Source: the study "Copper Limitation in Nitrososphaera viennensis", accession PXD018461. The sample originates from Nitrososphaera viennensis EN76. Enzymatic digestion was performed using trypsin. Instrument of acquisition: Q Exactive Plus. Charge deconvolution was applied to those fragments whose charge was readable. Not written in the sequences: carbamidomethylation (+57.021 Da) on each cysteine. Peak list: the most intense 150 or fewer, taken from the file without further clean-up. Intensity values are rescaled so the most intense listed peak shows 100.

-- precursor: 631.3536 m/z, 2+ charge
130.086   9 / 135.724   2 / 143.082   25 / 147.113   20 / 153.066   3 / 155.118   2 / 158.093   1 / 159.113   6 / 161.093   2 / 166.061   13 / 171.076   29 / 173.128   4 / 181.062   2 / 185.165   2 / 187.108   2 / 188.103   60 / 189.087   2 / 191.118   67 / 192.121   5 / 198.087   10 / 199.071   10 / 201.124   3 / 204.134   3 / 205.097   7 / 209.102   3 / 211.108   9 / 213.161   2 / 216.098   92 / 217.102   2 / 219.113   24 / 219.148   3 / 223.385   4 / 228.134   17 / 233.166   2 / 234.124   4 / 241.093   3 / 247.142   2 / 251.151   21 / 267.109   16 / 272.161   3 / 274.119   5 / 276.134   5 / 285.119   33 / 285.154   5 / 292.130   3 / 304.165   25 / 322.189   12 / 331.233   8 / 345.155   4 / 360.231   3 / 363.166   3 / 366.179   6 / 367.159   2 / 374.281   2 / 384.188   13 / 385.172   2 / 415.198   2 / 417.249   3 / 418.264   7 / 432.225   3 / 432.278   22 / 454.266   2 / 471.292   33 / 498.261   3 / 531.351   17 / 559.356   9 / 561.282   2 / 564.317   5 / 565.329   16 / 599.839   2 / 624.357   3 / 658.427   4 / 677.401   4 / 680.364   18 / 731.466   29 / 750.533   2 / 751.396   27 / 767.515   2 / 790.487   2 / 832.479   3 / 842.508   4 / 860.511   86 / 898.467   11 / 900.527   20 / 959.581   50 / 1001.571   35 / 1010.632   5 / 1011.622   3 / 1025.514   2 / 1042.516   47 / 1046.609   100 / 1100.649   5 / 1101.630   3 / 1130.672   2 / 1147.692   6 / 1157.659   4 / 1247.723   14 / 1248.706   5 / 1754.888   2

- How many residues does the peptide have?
  12 residues in total.

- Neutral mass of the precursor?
  1260.693 Da, i.e. (m/z − 1.00728) × 2.

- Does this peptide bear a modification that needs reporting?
  No modifications to list.

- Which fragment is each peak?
  147.113 → y1
331.233 → y3
432.278 → y4
531.351 → y5
731.466 → y7
860.511 → y8
959.581 → y9
1046.609 → y10
216.098 → b2
130.086 → y1-NH3
471.292 → y9-H2O++
565.329 → y11-H2O++
198.087 → b2-H2O
199.071 → b2-NH3
285.119 → b3-H2O
384.188 → b4-H2O
385.172 → b4-NH3
188.103 → a2
159.113 → SV-CO internal
161.093 → TS-CO internal
171.076 → TS-H2O internal
173.128 → SI-CO internal
185.165 → IV-CO internal
187.108 → SV internal
189.087 → TS internal
201.124 → SI internal
213.161 → IV internal
272.161 → VTA internal
217.102 → b2 isotope

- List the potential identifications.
  NTSVESIVTALK
Estimated confidence: almost certain

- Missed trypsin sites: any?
  It has none.

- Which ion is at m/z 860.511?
  It is y8 at m/z 860.511: the last 8 residues (ESIVTALK), charge 1+.

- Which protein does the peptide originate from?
  LysC-like protein (NVIE_016530, A0A060HQY2), residues 51 to 62.

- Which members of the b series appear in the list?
  b2.